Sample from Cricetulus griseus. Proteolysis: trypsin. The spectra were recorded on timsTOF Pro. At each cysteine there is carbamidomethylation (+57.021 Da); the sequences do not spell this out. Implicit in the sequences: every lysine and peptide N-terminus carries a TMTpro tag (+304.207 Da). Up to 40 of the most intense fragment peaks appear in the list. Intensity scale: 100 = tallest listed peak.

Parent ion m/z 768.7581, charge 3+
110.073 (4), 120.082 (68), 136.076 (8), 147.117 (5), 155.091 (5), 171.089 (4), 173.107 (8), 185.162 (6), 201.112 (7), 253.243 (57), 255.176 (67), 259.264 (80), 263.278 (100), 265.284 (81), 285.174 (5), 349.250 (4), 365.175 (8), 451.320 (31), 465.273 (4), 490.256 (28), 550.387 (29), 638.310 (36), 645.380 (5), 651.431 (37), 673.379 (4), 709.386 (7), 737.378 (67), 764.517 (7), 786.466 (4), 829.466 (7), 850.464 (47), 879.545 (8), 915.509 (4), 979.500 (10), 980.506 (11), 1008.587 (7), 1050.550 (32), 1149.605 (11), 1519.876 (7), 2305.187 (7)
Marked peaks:
ion	m/z
imm. F	120.082
y1	451.320
y2	550.387
b3	638.310
y3	651.431
b4-64	673.379
a4	709.386
b4	737.378
y4	764.517
b5-64	786.466
b5	850.464
y5	879.545
b6-64	915.509
b6	979.500
b6 iso1	980.506
y6	1008.587
b7	1050.550
b8	1149.605
Possible identities:
- ADM[+15.9949]VIEAVFEDLTVK, probability 0.99
Modifications: oxidation on M3
Formula: C91[13C]14H172N18[15N]4O32S
Mass error: -2.4 ppm
Cleavages seen: 12 of 14
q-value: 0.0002
Species: Cricetulus griseus
Neutral mass: 2303.252 Da
Order not fixed by the main ion series: A1-M3